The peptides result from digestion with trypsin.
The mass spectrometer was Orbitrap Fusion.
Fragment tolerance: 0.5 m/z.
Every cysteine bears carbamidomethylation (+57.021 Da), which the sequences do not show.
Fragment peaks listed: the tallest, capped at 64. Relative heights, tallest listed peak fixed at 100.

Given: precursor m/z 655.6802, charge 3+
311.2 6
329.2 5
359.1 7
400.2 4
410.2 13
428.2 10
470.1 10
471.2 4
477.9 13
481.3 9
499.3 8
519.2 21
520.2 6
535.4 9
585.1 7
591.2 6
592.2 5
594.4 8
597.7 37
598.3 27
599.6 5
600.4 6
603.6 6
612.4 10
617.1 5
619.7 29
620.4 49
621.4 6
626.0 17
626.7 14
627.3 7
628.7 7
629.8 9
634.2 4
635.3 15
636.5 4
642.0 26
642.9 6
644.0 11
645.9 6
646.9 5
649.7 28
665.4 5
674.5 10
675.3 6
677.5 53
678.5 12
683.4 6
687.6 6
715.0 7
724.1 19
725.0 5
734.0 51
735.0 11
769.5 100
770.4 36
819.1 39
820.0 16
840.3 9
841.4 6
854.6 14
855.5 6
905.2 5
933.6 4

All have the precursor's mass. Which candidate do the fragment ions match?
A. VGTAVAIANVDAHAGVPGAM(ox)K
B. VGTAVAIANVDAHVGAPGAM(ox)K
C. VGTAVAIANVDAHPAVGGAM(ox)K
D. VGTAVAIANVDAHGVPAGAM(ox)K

VGTAVAIANVDAHAGVPGAM(ox)K, choice A. Compare the matched b and y ions: 21 for A, 19 for B, 17 for C and 16 for D.

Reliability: 0.98
Peaks accounted for: 311.2 [b4-18], 329.2 [b4], 410.2 [b5-18], 428.2 [b5], 477.9 [y10^2+], 481.3 [b6-18], 499.3 [b6], 519.2 [y5], 520.2 [y5 M+1], 535.4 [y11^2+], 594.4 [b7-18], 612.4 [b7], 642.0 [y13^2+], 645.9 [b14^2+], 649.7 [p-18^3+], 674.5 [b15^2+], 677.5 [y14^2+], 683.4 [b8], 724.1 [b16^2+], 734.0 [y15^2+], 769.5 [y16^2+], 819.1 [y17^2+], 854.6 [y18^2+], 905.2 [y19^2+], 933.6 [y20^2+]